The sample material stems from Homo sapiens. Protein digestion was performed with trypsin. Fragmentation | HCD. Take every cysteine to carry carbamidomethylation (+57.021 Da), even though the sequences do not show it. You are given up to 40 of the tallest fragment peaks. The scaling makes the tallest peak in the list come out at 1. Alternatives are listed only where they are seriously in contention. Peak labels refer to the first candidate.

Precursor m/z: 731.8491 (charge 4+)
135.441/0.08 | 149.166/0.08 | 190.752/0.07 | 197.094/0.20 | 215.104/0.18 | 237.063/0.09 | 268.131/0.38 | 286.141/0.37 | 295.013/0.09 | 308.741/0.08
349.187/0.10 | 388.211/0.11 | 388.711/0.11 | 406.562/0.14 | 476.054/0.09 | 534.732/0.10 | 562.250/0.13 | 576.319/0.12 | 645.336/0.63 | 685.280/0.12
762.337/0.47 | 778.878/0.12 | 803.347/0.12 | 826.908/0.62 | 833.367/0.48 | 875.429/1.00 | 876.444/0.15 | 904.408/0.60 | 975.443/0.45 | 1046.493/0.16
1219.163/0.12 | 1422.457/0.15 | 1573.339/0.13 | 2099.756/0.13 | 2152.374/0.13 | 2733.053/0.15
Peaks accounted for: y4 = 562.250; y6 = 762.337; y7 = 833.367; y8 = 904.408; y9 = 975.443; y17^2 = 826.908; y18^2 = 875.429; b2 = 215.104; b3 = 286.141; b2-H2O = 197.094; b3-H2O = 268.131; b8-H2O = 685.280; internal PPPG = 349.187
Potential peptides: {"[+42.0106]-ATASGASDLSGSGAPPPGVGAQAAAAAEEEER": 0.90}
Mods: acetylation on the N-terminus | Source protein: TBC1 domain family member 25 (TBC1D25, Q3MII6) | Organism: Homo sapiens | Precursor neutral mass: 2923.367 Da